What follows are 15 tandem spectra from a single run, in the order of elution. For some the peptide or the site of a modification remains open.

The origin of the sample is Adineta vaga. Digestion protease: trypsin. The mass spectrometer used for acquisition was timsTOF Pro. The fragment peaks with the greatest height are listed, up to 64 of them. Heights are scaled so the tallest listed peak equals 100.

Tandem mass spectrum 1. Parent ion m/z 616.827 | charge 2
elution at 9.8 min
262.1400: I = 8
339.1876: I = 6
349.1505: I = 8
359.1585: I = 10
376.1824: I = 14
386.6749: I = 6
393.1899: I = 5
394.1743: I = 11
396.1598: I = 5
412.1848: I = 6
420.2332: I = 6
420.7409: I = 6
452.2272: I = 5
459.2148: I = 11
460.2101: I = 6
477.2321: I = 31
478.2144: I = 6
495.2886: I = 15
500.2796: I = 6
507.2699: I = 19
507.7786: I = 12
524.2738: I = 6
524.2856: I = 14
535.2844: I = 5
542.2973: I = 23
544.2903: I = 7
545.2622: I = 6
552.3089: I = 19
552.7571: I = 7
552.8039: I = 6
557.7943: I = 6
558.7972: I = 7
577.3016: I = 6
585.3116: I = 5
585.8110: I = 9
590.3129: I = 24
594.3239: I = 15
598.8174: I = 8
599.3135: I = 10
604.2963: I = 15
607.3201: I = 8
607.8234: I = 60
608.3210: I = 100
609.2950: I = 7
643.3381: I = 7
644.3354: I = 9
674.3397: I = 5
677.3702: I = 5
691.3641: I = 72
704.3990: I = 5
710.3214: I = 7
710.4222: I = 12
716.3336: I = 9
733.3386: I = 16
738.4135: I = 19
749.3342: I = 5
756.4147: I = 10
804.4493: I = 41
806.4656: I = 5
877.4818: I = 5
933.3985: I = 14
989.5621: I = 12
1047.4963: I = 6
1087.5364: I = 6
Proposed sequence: ENK[+57.0215]ITITNDK
Confidence: medium
Observed mass: 1231.639 Da
Fragment assignments:
ion	m/z
y2	262.1400
y3-NH3	359.1585
y3	376.1824
b3-NH3	412.1848
b7-H2O++	420.2332
y4-H2O	459.2148
y4-NH3	460.2101
y4	477.2321
y8++	495.2886
b4-H2O	524.2856
b4	542.2973
y9++	552.3089
y5	590.3129
precursor-H2O++	607.8234
precursor-NH3++	608.3210
b5	643.3381
y6-NH3	674.3397
y6	691.3641
b6-H2O	738.4135
b6	756.4147
y7	804.4493
y8	989.5621

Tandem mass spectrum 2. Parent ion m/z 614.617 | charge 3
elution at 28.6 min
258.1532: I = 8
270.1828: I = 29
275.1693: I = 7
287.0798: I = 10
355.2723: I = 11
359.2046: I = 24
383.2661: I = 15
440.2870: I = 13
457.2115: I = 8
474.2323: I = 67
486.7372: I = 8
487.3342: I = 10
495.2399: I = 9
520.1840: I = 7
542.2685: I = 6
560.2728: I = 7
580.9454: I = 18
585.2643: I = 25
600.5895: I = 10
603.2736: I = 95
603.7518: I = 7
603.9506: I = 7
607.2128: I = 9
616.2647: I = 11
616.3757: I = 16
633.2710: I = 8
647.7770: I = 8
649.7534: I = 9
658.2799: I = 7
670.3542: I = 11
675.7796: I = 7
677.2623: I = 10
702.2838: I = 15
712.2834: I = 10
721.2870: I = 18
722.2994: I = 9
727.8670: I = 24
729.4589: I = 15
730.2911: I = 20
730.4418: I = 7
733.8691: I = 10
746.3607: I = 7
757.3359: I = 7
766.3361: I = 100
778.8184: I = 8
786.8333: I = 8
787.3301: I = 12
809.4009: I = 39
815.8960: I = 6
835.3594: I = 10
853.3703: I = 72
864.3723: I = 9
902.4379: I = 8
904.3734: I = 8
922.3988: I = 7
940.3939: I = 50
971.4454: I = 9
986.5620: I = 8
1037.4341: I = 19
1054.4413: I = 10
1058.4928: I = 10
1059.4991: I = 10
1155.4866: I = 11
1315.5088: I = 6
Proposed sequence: VGLIGSC[+57.0215]TNSSYED[-18.0106]MAR
Confidence: low
Other possibilities: VGLIGSC[+57.0215]TNSSYE[-18.0106]DMAR - low
Observed mass: 1840.829 Da
Fragment assignments, taking the likeliest candidate:
ion	m/z
b3	270.1828
a4	355.2723
b4	383.2661
b5	440.2870
y11-NH3++	649.7534
y13-H2O++	721.2870
y13++	730.2911
y6	766.3361
y14++	786.8333
y14++ isotope	787.3301
y7-H2O	835.3594
y7	853.3703
b9	902.4379
y8	940.3939
b10-H2O	971.4454
y9	1054.4413
b11-H2O	1058.4928
b11-NH3	1059.4991
y10	1155.4866
y11	1315.5088

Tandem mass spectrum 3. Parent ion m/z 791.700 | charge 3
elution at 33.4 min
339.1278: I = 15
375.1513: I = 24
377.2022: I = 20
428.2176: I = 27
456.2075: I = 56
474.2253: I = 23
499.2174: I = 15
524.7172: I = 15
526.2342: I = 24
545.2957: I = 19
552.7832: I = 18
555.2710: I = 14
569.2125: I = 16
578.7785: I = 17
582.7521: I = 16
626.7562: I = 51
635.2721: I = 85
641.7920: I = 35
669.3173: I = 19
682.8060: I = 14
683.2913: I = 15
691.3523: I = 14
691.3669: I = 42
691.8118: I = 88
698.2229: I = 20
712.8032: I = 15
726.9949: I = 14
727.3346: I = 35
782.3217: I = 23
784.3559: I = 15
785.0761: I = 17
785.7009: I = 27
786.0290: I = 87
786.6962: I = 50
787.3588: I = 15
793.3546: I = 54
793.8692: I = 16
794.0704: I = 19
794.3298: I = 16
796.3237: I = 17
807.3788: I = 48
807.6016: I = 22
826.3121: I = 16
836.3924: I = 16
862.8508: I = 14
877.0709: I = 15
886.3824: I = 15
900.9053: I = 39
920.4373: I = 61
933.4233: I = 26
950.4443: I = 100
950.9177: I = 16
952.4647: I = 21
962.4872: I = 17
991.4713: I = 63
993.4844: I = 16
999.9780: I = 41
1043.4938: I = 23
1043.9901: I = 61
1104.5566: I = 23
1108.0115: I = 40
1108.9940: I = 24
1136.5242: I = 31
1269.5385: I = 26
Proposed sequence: VGEYNQTGSFGELALM[+15.9949]YN[-17.0265]QPR
Confidence: very low
Other possibilities: VGEYNQTGSFGELALM[+15.9949]YNQ[-17.0265]PR - very low
Observed mass: 2372.078 Da
Fragment assignments, taking the likeliest candidate:
ion	m/z
y9++	552.7832
precursor-H2O+++	785.7009
precursor-NH3+++	786.0290
y7	920.4373
y8	991.4713
y9	1104.5566
y19++	1108.9940
b12	1269.5385

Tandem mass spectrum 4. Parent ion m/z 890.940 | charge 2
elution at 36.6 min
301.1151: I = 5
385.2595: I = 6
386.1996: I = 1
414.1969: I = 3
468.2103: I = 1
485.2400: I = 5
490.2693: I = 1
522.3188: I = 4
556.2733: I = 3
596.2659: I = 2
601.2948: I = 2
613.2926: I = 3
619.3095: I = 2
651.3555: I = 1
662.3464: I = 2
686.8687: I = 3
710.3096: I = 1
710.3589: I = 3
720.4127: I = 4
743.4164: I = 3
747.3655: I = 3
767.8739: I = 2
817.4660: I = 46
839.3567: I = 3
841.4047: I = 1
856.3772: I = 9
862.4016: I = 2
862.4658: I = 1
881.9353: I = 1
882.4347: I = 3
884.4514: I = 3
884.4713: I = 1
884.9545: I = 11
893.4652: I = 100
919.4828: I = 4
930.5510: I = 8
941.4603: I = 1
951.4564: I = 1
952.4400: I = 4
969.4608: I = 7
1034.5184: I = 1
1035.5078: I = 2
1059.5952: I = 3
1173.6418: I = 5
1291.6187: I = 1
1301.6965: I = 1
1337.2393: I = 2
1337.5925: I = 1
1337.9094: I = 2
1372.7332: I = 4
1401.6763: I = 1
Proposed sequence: VFDKEQN[+0.9840]GSISSAELR
Confidence: fairly high
Mods: deamidation on N7 | Observed mass: 1779.865 Da
Fragment assignments:
ion	m/z
b4	490.2693
b5-H2O	601.2948
b5	619.3095
y6	662.3464
y13++	710.3589
b6	747.3655
y14++	767.8739
y15++	841.4047
b7	862.4016
y8	862.4658
precursor-H2O++	881.9353
precursor-NH3++	882.4347
y9	919.4828
y10	1034.5184
y12	1291.6187
y13-H2O	1401.6763

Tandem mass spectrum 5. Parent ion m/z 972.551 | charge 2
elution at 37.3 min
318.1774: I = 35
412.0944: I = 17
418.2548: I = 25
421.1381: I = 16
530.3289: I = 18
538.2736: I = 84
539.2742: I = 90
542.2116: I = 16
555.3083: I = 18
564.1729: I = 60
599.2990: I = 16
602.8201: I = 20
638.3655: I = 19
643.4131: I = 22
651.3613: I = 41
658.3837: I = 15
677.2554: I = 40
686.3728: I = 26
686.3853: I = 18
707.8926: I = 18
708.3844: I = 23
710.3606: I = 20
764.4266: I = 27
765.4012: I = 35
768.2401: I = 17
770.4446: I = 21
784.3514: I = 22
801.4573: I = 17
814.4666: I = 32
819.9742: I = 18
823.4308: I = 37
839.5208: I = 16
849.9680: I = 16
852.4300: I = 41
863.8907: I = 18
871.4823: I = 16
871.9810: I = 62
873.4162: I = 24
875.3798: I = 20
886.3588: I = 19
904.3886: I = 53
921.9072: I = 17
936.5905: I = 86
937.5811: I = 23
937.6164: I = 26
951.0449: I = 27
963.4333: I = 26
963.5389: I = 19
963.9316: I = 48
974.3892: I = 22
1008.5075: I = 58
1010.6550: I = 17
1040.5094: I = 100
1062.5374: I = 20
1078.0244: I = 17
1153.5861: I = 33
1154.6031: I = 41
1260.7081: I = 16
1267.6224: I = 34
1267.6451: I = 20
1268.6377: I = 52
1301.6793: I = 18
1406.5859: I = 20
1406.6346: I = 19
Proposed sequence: VKDSE[+14.0157]LHGQPPVILVGNK
Confidence: medium
Other possibilities: VKD[+14.0157]SELHGQPPVILVGNK - very low
Observed mass: 1943.087 Da
Fragment assignments, taking the likeliest candidate:
ion	m/z
y3	318.1774
y5	530.3289
y6	643.4131
b6	686.3728
b13++	707.8926
b14++	764.4266
y15++	801.4573
b7	823.4308
y8	839.5208
y16-H2O++	849.9680
y9	936.5905
precursor-H2O++	963.5389
b9	1008.5075
b12	1301.6793

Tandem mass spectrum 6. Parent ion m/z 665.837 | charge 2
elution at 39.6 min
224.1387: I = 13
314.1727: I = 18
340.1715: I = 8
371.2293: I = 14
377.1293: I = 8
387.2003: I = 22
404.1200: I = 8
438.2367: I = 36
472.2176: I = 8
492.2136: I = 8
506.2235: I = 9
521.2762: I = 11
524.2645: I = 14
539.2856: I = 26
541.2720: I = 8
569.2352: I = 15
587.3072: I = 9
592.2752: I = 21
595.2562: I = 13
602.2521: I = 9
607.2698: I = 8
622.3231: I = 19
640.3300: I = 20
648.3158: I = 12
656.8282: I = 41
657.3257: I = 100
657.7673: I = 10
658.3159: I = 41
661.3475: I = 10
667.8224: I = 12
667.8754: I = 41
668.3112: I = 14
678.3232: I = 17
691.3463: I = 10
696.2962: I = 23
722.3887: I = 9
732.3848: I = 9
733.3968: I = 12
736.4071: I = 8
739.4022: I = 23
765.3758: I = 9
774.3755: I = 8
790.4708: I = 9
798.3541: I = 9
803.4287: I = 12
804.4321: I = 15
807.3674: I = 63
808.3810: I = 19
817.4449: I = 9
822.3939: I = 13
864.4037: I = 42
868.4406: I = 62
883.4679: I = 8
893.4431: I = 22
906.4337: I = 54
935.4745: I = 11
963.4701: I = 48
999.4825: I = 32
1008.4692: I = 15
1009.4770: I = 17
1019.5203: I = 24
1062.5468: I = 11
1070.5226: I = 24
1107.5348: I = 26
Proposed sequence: unknown
Observed mass: 1329.659 Da

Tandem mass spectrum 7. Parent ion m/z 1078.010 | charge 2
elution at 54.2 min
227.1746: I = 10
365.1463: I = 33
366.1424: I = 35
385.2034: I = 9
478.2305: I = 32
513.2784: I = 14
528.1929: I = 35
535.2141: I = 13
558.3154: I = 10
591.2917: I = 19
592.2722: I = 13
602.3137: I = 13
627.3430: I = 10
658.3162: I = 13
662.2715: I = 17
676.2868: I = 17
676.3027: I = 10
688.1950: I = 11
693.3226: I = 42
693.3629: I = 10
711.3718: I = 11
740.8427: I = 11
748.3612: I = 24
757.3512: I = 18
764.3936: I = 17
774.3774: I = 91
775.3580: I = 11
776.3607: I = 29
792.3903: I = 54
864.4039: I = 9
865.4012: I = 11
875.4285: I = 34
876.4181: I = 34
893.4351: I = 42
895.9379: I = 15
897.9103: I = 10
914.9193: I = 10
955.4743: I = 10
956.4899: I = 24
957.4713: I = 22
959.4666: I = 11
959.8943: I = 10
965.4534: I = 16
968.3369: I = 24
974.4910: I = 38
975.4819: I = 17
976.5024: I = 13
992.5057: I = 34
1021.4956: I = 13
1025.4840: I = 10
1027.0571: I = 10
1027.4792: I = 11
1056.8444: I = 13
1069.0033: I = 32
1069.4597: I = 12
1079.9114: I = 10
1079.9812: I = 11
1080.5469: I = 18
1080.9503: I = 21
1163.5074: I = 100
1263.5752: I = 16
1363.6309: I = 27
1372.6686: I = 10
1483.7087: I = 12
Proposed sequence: NSYINTVTVSPDGSLC[+57.0215]ASGGR
Confidence: fairly high
Mods: carbamidomethylation on C16 | Observed mass: 2154.005 Da
Fragment assignments:
ion	m/z
b3	365.1463
b4	478.2305
b5	592.2722
b6	693.3226
a7	764.3936
b7-H2O	774.3774
b7-NH3	775.3580
b7	792.3903
y9	864.4039
b8-H2O	875.4285
b8-NH3	876.4181
b8	893.4351
y18++	895.9379
b9-H2O	974.4910
b9-NH3	975.4819
b9	992.5057
precursor-H2O++	1069.0033
y12	1163.5074
y14	1363.6309

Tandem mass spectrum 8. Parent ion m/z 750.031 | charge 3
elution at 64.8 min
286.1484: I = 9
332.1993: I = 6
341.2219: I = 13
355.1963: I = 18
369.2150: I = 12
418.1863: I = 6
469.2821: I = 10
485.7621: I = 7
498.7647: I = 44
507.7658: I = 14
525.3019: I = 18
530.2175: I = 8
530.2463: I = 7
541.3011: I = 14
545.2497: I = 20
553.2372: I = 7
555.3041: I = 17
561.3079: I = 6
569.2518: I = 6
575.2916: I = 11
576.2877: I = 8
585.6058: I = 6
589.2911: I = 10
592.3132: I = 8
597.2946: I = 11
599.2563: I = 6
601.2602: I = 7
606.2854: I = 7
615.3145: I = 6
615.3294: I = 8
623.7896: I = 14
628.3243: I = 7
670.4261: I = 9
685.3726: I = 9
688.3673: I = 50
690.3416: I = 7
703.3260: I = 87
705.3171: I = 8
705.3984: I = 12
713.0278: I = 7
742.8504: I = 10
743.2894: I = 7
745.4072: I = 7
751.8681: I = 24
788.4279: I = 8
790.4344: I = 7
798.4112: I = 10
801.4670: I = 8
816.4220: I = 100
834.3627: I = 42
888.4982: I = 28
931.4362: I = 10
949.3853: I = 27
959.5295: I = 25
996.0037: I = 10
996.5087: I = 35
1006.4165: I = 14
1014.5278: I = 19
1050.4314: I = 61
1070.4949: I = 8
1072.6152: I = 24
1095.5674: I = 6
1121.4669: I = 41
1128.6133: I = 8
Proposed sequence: IPSAVGYQPTLATDMGTMQE[-18.0106]R
Confidence: fairly high
Mods: dehydration on E20 | Observed mass: 2247.071 Da
Fragment assignments:
ion	m/z
y2	286.1484
internal PSAV	355.1963
b4	369.2150
b6	525.3019
y4	545.2497
b7	688.3673
y6	703.3260
a8	788.4279
b8-H2O	798.4112
b8	816.4220
y7	834.3627
y17-H2O++	931.4362
y8	949.3853
b10-H2O	996.5087
b10	1014.5278
y9	1050.4314
y10	1121.4669

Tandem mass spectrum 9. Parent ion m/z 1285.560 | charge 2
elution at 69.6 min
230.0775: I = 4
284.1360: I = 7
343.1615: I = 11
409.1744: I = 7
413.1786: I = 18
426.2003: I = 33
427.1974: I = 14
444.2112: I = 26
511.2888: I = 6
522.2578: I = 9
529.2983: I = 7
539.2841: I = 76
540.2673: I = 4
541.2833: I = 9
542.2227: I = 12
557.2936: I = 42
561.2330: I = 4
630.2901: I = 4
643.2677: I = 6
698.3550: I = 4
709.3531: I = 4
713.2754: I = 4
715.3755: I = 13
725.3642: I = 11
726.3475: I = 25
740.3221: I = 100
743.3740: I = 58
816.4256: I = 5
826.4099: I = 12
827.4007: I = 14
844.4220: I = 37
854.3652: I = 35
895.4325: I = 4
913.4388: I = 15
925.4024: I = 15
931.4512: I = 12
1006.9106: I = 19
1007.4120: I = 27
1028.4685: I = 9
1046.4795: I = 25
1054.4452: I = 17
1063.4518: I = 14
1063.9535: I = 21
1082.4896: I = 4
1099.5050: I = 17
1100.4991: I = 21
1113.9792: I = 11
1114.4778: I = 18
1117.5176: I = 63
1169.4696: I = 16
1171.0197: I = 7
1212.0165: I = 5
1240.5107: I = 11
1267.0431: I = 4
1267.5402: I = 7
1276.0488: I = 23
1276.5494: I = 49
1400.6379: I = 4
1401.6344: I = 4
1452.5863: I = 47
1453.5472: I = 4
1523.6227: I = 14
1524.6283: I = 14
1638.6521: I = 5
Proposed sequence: DNLTLWTSDAPDADETNPTDEH[+15.9949]P
Confidence: very low
Other possibilities: DNLTLWTSDAPDADETNP[+15.9949]TDEHP - very low; DNLTLWTSDAPDADETNPTDEHP[+15.9949] - very low
Observed mass: 2569.105 Da
Fragment assignments, taking the likeliest candidate:
ion	m/z
b2	230.0775
b3	343.1615
b4-H2O	426.2003
b4	444.2112
a5	529.2983
b5-H2O	539.2841
b5-NH3	540.2673
b5	557.2936
a6	715.3755
b6-H2O	725.3642
b6-NH3	726.3475
b6	743.3740
a7	816.4256
b7-H2O	826.4099
b7-NH3	827.4007
b7	844.4220
b8-H2O	913.4388
b8	931.4512
y18++	1007.4120
b9-H2O	1028.4685
b9	1046.4795
y19++	1063.9535
b10-H2O	1099.5050
b10-NH3	1100.4991
y20++	1114.4778
b10	1117.5176
y21++	1171.0197
precursor-H2O++	1276.5494
b13	1400.6379
b13 isotope	1401.6344
y14	1524.6283

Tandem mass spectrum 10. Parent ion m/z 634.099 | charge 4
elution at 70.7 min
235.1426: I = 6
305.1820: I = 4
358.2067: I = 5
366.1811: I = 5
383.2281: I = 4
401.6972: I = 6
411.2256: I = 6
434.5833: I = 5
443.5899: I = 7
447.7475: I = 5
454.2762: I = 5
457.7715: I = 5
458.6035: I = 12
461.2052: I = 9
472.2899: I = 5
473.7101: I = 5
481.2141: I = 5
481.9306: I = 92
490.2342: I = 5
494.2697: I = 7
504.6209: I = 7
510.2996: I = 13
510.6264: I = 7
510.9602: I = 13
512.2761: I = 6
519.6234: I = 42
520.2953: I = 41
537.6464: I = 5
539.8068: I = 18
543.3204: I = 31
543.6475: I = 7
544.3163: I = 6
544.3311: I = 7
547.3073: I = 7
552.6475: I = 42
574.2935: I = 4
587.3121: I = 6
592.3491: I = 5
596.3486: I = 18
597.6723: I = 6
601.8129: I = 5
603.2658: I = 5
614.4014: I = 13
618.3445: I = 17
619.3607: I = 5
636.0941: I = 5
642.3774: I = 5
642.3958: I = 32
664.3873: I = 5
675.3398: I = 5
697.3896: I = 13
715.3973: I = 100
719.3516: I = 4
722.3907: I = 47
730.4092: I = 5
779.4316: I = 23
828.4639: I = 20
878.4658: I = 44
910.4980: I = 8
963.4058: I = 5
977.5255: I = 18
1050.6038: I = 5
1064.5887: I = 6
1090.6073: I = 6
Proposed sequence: RTLTAVHDAILHDLVYPAEITGK
Confidence: high
Mods: none | Observed mass: 2532.367 Da
Fragment assignments:
ion	m/z
y3	305.1820
y7++	358.2067
internal LHD	366.1811
internal PAEI	411.2256
b12+++	443.5899
b8++	447.7475
b4-H2O	454.2762
internal YPAE	461.2052
b4	472.2899
b13+++	481.9306
internal PAEIT	512.2761
b14+++	519.6234
b10++	539.8068
b5	543.3204
y5	547.3073
b15+++	552.6475
b11++	596.3486
a6	614.4014
y6	618.3445
b6	642.3958
y7-H2O	697.3896
y7	715.3973
b13++	722.3907
b15++	828.4639
y8	878.4658
y9	977.5255
y10	1090.6073

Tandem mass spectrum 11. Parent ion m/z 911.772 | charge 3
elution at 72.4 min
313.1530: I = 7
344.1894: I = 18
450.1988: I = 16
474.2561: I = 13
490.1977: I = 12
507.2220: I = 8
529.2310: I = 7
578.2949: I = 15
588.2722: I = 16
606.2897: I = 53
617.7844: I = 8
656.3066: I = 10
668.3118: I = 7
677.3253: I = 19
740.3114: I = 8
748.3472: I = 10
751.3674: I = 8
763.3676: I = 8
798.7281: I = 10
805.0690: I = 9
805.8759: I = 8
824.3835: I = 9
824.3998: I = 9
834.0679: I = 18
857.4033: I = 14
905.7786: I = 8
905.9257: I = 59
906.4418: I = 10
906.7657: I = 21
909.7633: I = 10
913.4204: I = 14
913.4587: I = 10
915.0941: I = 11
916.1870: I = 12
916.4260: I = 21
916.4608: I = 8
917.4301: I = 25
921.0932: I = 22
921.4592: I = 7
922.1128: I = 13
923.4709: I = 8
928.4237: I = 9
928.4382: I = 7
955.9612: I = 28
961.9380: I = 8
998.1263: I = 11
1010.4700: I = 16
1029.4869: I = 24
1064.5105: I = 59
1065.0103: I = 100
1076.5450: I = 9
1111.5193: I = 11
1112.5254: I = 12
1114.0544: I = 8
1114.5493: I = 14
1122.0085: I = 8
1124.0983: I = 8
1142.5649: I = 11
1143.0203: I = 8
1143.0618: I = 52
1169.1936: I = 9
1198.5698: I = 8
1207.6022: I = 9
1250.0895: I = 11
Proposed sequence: YASQGVAFVPISGWHGDNMIEPTEK
Confidence: fairly high
Mods: none | Observed mass: 2732.294 Da
Fragment assignments:
ion	m/z
b4	450.1988
y4	474.2561
b5-NH3	490.1977
b5	507.2220
a6	578.2949
b6-H2O	588.2722
b6	606.2897
b7	677.3253
y13-H2O++	748.3472
b8	824.3998
y15++	857.4033
precursor-H2O+++	905.7786
y16++	905.9257
b9-NH3	906.4418
b9	923.4709
y19++	1064.5105
y19++ isotope	1065.0103
y20++	1114.0544
y20++ isotope	1114.5493
b21-NH3++	1122.0085
y21++	1142.5649
y23++	1250.0895

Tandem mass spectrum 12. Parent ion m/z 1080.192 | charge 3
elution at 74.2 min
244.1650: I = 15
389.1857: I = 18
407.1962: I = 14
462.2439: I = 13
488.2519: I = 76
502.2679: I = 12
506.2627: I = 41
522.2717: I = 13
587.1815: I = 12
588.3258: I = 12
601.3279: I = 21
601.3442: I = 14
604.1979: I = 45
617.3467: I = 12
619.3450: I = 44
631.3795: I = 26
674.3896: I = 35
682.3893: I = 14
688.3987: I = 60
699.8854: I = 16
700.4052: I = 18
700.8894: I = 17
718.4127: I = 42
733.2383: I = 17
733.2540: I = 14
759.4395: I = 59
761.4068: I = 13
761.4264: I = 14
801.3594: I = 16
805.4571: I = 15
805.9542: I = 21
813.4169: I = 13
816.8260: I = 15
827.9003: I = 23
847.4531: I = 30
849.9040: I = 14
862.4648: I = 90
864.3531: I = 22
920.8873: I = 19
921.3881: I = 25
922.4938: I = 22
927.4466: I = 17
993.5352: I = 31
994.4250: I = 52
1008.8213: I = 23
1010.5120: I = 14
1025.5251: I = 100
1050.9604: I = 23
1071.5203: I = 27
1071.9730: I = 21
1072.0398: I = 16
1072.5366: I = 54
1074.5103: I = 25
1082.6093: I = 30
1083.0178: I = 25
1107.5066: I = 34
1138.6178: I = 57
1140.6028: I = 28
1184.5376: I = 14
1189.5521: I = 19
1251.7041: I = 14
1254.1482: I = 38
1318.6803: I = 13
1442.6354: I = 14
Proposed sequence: unidentified
Observed mass: 3237.554 Da

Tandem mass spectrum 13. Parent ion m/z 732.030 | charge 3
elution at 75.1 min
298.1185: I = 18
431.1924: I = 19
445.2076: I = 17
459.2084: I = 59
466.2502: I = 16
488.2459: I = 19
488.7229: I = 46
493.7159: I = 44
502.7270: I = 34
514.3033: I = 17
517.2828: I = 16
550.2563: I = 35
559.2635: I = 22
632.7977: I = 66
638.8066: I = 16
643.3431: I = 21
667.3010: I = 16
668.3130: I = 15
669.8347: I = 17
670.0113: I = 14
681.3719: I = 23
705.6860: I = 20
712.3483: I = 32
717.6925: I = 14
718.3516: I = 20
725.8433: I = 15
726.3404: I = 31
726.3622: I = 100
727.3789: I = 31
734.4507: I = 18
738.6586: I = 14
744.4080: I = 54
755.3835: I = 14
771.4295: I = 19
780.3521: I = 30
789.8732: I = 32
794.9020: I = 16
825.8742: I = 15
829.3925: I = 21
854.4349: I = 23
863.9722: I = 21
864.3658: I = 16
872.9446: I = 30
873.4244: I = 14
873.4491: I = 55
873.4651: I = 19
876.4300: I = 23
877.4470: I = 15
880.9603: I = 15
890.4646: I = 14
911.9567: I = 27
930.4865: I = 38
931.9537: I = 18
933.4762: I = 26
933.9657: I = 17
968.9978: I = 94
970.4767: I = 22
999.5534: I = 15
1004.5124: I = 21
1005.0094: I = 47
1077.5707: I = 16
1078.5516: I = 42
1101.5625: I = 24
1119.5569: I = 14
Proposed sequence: FN[-17.0265]GGGHLNHSIFWQVLC[+57.0215]PK
Confidence: very low
Other possibilities: FNGGGHLN[-17.0265]HSIFWQVLC[+57.0215]PK - very low
Observed mass: 2193.068 Da
Fragment assignments, taking the likeliest candidate:
ion	m/z
b9++	459.2084
b10-H2O++	493.7159
b10++	502.7270
y4	517.2828
b11-H2O++	550.2563
b11++	559.2635
b12++	632.7977
b13++	725.8433
precursor-NH3+++	726.3404
y6-NH3	727.3789
y6	744.4080
b8	780.3521
b14++	789.8732
y14-H2O++	880.9603
y7	930.4865
y8	1077.5707

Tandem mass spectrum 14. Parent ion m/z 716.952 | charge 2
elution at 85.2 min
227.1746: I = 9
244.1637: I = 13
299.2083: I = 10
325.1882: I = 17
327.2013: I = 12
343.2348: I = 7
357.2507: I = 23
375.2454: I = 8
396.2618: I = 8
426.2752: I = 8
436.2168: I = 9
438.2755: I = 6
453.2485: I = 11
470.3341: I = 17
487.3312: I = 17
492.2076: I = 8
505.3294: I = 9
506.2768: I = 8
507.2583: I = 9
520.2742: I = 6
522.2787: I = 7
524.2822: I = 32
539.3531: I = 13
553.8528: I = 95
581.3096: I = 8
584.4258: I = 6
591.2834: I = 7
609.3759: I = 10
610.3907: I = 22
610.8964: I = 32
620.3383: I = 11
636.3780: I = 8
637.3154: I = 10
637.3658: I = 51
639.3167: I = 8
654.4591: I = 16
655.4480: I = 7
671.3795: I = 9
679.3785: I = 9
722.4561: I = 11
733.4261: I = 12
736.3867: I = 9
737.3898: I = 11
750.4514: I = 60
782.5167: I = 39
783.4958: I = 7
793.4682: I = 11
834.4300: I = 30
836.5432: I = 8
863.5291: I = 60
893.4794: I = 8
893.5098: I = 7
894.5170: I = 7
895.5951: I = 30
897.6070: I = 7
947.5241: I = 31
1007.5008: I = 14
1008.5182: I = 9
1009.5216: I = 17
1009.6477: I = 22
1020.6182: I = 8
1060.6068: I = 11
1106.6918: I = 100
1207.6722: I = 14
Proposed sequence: GGVLPNIQAILLPK
Confidence: high
Mods: none | Observed mass: 1431.889 Da
Fragment assignments:
ion	m/z
y2	244.1637
a4	299.2083
internal LPN	325.1882
b4	327.2013
y3	357.2507
internal IQAI	426.2752
internal LPNI	438.2755
internal PNIQ	453.2485
y4	470.3341
y9++	505.3294
internal PNIQA	524.2822
y10++	553.8528
y11++	610.3907
y11++ isotope	610.8964
internal PNIQAI	637.3658
y6	654.4591
y7	782.5167
y8	895.5951
y9	1009.6477
y10	1106.6918

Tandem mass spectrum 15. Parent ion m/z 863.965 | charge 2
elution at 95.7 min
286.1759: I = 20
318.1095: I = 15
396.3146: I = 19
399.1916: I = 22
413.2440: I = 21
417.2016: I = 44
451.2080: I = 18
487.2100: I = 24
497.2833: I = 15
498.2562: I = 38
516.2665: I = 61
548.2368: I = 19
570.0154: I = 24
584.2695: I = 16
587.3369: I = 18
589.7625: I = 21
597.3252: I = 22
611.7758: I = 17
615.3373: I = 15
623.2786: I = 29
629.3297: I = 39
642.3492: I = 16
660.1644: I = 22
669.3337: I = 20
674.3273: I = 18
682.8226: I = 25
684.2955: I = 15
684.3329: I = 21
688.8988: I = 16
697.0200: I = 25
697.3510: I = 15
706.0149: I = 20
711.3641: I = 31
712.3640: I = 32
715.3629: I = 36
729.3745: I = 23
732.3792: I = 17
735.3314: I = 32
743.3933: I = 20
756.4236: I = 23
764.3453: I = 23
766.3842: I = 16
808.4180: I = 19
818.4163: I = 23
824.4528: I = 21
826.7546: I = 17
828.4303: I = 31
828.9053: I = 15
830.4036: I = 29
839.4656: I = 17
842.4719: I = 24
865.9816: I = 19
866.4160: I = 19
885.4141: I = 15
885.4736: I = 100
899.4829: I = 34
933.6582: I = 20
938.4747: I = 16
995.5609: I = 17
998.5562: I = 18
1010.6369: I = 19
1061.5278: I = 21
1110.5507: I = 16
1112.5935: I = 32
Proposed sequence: SITDVVNIGIGGSDLGPL
Confidence: fairly high
Mods: none | Observed mass: 1725.915 Da
Fragment assignments:
ion	m/z
y3	286.1759
b4-H2O	399.1916
b4	417.2016
b5-H2O	498.2562
b5	516.2665
a6	587.3369
b6-H2O	597.3252
b6	615.3373
y8-H2O	697.3510
b7-H2O	711.3641
b7-NH3	712.3640
y8	715.3629
b7	729.3745
b8-H2O	824.4528
y9	828.4303
b8	842.4719
y10	885.4736
b9	899.4829
y11	998.5562
y12	1112.5935